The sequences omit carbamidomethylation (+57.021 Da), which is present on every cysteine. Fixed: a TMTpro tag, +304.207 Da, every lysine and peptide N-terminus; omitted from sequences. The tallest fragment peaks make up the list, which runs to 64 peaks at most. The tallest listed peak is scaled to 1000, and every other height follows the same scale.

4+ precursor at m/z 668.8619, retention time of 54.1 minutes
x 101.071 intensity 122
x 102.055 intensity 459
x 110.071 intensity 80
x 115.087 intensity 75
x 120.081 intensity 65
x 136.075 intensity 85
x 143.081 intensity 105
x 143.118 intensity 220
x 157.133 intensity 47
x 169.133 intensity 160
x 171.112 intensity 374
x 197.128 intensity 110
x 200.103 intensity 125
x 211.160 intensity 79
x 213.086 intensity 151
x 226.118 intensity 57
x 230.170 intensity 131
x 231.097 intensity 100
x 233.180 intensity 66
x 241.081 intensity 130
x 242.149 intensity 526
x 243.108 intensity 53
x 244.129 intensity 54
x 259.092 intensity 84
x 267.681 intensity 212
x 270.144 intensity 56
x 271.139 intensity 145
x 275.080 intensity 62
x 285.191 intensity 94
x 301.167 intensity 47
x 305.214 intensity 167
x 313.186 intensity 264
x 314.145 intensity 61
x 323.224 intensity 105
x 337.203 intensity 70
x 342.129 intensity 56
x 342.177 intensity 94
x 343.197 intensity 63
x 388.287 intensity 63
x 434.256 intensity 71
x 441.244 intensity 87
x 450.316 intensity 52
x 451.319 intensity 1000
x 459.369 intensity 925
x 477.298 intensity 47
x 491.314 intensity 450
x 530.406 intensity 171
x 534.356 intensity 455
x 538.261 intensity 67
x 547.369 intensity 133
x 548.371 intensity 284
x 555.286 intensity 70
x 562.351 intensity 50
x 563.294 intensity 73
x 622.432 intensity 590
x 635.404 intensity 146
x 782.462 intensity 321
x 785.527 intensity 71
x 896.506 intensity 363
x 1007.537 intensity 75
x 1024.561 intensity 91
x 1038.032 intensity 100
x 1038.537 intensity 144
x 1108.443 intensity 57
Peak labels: y1 451.32 | b1 434.26 | b2 563.29 | y2-H2O 534.36 | y2-H2O 2+ 267.68 | y3-CH4SO 635.40 | imm E 102.06 | intact tag 305.21
Candidate: EECPAVRLITLEEEM(+15.99)TK
Est. probability: 60%

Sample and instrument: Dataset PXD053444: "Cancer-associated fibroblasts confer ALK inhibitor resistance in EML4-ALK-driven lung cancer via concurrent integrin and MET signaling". The biological source of the sample is Homo sapiens. The sample: run type: fraction series; extract: whole proteome (no phospho-enrichment); tmt channels: vehicle (DMSO) or ALK inhibitor (AL1), monoculture or coculture with fibroblasts, 4 replicates each; fraction: 11. The proteins underwent trypsin digestion. For these measurements the instrument was Q Exactive and fragmentation was done by HCD.